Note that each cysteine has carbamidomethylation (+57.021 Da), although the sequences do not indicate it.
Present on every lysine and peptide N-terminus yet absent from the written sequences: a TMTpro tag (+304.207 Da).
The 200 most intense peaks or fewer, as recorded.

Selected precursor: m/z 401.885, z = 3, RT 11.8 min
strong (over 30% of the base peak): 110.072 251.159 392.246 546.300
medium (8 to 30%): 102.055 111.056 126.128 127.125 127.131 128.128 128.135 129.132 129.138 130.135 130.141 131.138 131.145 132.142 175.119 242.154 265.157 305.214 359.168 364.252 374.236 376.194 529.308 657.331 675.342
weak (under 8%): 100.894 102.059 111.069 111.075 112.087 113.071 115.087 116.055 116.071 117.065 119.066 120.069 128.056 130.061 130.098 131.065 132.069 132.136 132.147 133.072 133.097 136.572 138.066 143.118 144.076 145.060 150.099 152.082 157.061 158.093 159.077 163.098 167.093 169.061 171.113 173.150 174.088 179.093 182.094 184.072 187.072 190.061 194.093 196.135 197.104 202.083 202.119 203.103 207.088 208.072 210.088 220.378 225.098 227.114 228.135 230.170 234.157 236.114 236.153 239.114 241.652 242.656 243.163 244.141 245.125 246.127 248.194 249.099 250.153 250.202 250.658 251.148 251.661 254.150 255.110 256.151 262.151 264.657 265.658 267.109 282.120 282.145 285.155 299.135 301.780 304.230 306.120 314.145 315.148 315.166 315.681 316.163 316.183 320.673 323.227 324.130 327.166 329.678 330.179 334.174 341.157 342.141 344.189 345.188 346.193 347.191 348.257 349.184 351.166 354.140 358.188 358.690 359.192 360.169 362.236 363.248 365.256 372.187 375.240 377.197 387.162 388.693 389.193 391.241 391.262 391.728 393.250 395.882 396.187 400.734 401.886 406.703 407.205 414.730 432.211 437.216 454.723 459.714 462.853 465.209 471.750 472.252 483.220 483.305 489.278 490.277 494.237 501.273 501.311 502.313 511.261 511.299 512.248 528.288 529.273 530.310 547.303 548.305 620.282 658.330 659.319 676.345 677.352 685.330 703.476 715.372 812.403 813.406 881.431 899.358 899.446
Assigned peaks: y1 +R 175.119 | y2 +S 262.151 | y3 +N 376.194 | y4 +I 489.278 | y5 +G 546.300 | y6 +E 675.342 | y7 +H 812.403 | y7++ 406.703 | b1 +S 392.246 | b2 +H 529.308 | b2++ 265.157 | b3++ +E 329.678 | b4 +G 715.372 | b4++ 358.188 | b5++ +I 414.730 | b6++ +N 471.750 | y1-NH3 158.093 | y2-H2O 244.141 | y2-NH3 245.125 | y3-NH3 359.168 | y4-NH3 472.252 | y5-H2O 528.288 | y5-NH3 529.273 | y6-H2O 657.331 | b2-H2O 511.299 | b2-H2O++ 256.151 | b3-H2O++ 320.673 | b4-H2O++ 349.184 | a1 364.252 | a2 501.311 | precursor-H2O+++ 395.882 | precursor+++ 401.886 | int. GI-CO 143.118 | int. EG-CO 159.077 | int. EG-H2O 169.061 | int. GI 171.113 | int. NS-CO 174.088 | int. NS-H2O 184.072 | int. EG 187.072 | int. NS 202.083 | int. IN 228.135 | int. HE-CO 239.114 | int. HE-H2O 249.099 | int. HE 267.109 | int. GIN 285.155 | int. HEG-H2O 306.120 | int. INS 315.166 | int. HEG 324.130 | int. GINS 372.187 | int. HEGI 437.216 | imm(E) 102.055 | imm(H) 110.072 | imm(R-NH3) 112.087 | tag ion 305.214 | tag reporter 126.128 | tag reporter 127.125 | tag reporter 127.131 | tag reporter 128.128 | tag reporter 128.135 | tag reporter 129.132 | tag reporter 129.138 | tag reporter 130.135 | tag reporter 130.141 | tag reporter 131.138 | tag reporter 131.145 | tag reporter 132.136 | tag reporter 132.142 | tag reporter 132.147 | imm(H) iso1 111.075 | y2-NH3 iso1 246.127 | b2++ iso1 265.658 | b3++ iso1 330.179 | b4++ iso1 358.690 | b4++ iso2 359.192 | y3-NH3 iso1 360.169 | a1 iso1 365.256 | y3 iso1 377.197 | b1 iso1 393.250 | y7++ iso1 407.205 | y4 iso1 490.277 | a2 iso1 502.313 | b2 iso1 530.310 | y5 iso1 547.303 | y5 iso2 548.305 | y6-H2O iso1 658.330 | y6 iso1 676.345 | y6 iso2 677.352 | y7 iso1 813.406
ID: SHEGINSR [99%]
Monoisotopic mass: 1202.6328 Da
Share of listed intensity explained: 76%
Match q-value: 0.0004
Observed mass: 1202.633 Da

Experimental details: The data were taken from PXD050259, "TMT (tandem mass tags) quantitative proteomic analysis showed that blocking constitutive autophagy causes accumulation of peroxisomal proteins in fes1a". Sampled organism(s): Arabidopsis thaliana. Sample conditions: material: seedlings; medium: MS solid medium. The proteins underwent trypsin digestion. Spectra from Q Exactive HF, fragmentation method HCD.